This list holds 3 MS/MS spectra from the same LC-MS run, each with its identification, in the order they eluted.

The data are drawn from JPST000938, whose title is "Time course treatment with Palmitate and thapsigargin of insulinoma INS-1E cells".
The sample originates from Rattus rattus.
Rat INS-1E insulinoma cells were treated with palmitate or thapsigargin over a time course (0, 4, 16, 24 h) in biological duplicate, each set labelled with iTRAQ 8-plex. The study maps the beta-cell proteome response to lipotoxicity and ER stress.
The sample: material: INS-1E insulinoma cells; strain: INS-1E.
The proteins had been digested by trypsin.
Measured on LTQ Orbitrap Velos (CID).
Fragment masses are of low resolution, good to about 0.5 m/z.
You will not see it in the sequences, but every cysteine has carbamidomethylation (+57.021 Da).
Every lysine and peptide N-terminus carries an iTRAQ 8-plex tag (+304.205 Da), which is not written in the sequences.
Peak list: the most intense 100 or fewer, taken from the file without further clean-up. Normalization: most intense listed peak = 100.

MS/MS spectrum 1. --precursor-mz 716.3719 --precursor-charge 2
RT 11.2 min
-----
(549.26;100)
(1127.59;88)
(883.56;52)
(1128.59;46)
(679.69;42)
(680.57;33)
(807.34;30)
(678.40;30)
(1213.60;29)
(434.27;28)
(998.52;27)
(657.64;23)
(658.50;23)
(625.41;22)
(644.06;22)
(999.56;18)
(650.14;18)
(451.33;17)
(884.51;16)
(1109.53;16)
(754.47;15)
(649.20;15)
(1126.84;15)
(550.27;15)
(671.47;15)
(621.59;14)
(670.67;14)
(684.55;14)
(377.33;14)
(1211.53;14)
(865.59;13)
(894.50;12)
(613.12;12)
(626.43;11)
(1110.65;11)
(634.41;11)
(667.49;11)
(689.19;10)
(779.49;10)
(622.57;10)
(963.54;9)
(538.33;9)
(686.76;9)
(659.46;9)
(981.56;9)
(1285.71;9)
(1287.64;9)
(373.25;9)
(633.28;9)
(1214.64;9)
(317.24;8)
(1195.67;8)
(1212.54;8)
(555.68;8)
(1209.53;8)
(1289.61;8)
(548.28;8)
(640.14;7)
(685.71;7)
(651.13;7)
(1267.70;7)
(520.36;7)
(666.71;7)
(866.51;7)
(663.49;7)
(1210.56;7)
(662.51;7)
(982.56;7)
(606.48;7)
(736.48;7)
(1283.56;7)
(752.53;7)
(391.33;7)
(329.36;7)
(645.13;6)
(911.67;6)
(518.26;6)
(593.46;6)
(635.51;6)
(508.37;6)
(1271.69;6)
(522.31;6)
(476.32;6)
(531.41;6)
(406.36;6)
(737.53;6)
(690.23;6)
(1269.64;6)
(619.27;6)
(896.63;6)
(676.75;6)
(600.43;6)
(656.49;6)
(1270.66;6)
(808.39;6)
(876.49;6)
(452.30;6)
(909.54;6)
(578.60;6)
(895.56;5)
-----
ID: EDEESSK
Match probability: 99%
Bond coverage: 6 of 6 | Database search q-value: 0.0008 | Residues the ladder does not order: none
Ions assigned: y1 451.33; y2 538.33; y3 625.41; y4 754.47; y5 883.56; y6 998.52; b1 434.27; b2 549.26; b3 678.40; b4 807.34; b5 894.50; b6 981.56; y2-H2O 520.36; y4-H2O 736.48; b2-H2O 531.41; b5-H2O 876.49; b6-H2O 963.54; a1 406.36; y1 iso1 452.30; b2 iso1 550.27; y3 iso1 626.43; b4 iso1 808.39; y5 iso1 884.51; b5 iso1 895.56; b6 iso1 982.56; y6 iso1 999.56

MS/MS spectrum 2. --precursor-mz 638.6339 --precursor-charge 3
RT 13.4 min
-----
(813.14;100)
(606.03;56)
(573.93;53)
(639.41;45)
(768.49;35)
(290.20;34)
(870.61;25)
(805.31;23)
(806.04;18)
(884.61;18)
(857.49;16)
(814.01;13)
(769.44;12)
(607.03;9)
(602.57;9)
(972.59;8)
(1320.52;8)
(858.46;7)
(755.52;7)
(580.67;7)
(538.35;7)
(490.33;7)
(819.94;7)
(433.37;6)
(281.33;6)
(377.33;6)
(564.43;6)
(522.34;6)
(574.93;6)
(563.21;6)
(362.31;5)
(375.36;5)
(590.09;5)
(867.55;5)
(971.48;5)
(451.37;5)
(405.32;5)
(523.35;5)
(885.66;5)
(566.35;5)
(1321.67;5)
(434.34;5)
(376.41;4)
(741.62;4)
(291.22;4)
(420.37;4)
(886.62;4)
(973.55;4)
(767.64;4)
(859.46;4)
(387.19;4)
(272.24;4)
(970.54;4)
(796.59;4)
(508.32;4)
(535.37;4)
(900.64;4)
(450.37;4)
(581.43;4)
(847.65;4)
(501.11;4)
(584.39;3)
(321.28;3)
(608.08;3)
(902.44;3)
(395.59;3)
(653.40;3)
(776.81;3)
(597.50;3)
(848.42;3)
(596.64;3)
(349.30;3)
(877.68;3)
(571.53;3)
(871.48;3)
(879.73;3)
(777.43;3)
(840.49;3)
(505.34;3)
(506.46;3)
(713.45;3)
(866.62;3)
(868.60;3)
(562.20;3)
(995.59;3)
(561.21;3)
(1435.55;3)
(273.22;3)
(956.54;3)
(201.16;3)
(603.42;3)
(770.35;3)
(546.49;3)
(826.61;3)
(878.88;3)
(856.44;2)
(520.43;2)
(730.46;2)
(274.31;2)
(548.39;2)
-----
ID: GAGYDVQENDRDDR
Match probability: 99%
Bond coverage: 10 of 13 | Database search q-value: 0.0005 | Residues the ladder does not order: E8-D10, R11-D12
Ions assigned: y2 290.20; y4 561.21; y9++ 573.93; b1 362.31; b2 433.37; b3 490.33; b4 653.40; b5 768.49; b6 867.55; b7 995.59; b12++ 813.14; b13++ 870.61; b5 iso1 769.44; b6 iso1 868.60

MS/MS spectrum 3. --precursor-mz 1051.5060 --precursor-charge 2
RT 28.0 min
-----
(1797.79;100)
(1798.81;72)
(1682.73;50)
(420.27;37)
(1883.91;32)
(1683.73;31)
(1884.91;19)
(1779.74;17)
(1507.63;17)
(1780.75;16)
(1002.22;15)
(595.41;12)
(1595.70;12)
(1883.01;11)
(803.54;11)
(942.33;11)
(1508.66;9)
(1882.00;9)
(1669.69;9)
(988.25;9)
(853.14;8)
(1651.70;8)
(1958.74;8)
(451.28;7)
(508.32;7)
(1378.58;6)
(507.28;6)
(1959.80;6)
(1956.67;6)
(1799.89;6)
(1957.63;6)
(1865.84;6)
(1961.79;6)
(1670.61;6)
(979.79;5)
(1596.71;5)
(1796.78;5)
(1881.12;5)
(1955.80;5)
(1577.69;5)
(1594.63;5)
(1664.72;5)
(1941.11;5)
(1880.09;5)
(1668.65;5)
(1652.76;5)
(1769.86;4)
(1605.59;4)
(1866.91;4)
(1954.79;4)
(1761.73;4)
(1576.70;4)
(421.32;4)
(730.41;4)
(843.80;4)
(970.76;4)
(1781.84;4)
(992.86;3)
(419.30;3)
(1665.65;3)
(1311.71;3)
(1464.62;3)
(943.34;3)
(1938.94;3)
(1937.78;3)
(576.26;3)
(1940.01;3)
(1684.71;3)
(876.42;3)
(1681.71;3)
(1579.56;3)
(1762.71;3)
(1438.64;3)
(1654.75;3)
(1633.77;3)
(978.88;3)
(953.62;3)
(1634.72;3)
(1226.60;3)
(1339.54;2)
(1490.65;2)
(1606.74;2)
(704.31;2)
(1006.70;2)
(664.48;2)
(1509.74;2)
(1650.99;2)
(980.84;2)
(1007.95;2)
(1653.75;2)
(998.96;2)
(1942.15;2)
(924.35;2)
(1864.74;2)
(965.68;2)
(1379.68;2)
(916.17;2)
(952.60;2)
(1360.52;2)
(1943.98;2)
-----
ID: DSSHSEDSEGTTNK
Match probability: 90%
Bond coverage: 5 of 13 | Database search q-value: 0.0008 | Residues the ladder does not order: H4-S8, E9-N13
Ions assigned: y1 451.28; y6 953.62; y11 1508.66; y12 1595.70; y13 1682.73; b1 420.27; b2 507.28; b13 1651.70; y11-H2O 1490.65; y12-H2O 1577.69; y13-H2O 1664.72; b3-H2O 576.26; b1 iso1 421.32; y11 iso1 1509.74; y12 iso1 1596.71; b13 iso1 1652.76; y13 iso1 1683.73